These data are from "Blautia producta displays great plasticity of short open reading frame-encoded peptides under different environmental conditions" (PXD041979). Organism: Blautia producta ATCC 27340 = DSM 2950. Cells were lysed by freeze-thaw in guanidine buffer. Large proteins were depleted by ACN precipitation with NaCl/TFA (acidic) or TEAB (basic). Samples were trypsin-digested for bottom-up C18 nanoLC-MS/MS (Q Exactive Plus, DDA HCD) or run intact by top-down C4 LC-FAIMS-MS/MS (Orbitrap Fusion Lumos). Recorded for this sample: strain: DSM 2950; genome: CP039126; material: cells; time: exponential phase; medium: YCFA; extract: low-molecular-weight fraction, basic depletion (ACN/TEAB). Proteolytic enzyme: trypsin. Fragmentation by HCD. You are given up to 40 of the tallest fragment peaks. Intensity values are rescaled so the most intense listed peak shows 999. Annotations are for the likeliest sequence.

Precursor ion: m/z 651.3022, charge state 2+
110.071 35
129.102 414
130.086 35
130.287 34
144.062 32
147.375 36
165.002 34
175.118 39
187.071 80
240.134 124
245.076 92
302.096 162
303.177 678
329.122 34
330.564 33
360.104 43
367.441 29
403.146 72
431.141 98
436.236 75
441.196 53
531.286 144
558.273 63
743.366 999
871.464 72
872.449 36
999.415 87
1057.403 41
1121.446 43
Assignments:
- 175.118: y1 +R
- 303.177: y2 +Q
- 531.286: y4 +ID
- 743.366: y6 +PD
- 871.464: y7 +K
- 436.236: y7 2+
- 558.273: y9 2+ +DE
- 187.071: b2 +AD
- 302.096: b3 +D
- 431.141: b4 +E
- 999.415: b9
- 403.146: a4
- 245.076: int(DE)
- 360.104: int(DDE)
- 441.196: int(PDID)
Sequences that fit:
* ADDEKPDIDQR: 99%
Mods: none; Molecular formula: C52H84N16O23; Intensity explained: 74%; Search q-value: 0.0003; Protein's organism: Blautia producta; Observed mass: 1300.590 Da